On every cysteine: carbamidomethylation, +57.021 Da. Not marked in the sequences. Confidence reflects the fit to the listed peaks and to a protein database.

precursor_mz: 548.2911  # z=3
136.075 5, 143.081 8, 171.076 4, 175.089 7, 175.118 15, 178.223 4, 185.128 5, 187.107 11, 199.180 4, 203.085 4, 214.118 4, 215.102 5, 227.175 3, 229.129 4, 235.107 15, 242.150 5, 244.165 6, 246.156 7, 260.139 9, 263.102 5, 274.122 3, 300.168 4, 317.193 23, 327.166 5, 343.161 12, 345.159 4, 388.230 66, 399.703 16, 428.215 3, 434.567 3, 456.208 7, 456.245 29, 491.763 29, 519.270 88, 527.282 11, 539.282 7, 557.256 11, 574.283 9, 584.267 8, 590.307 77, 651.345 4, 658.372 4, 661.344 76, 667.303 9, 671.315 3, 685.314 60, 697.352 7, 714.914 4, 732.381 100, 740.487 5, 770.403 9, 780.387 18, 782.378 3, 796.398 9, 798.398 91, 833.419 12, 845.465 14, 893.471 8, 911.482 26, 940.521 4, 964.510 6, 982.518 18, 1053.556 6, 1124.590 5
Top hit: TPTQEQLLAAAMAAAR
P(correct): 98%
Not ruled out: none
PTMs: none; Formula: C69H119N21O23S; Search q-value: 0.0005; Measured neutral mass: 1641.851 Da; Stretches of unproven order: T1-Q4
Peak assignments: y8 = 732.38, b7 = 798.40, y5 = 519.27, y6 = 590.31, y7 = 661.34, y4 = 388.23, b6 = 685.31, b8 = 911.48, y3 = 317.19, b9 = 982.52, b7-H2O = 780.39, y1 = 175.12, y9 = 845.47, b5 = 557.26, a7 = 770.40, b6-H2O = 667.30, y5 2+ = 260.14, int(PTQEQ) = 584.27, int(AA) = 143.08, b8-H2O = 893.47, int(PTQE) = 456.21, y2 = 246.16, int(AM-CO) = 175.09, int(PTQEQL) = 697.35, b10 = 1053.56, b9-H2O = 964.51, int(LA) = 185.13, b11 = 1124.59, int(QL) = 242.15, int(PTQ) = 327.17, int(LL-CO) = 199.18, int(AAA) = 214.12, int(AAAM) = 345.16, int(AM) = 203.09, y3-NH3 = 300.17, y2-NH3 = 229.13, b4 = 428.22, int(LL) = 227.18, int(AAM) = 274.12

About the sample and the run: The sample was obtained from Homo sapiens. The protein sample was treated with trypsin for digestion. Spectra were recorded on Orbitrap Fusion Lumos using HCD fragmentation.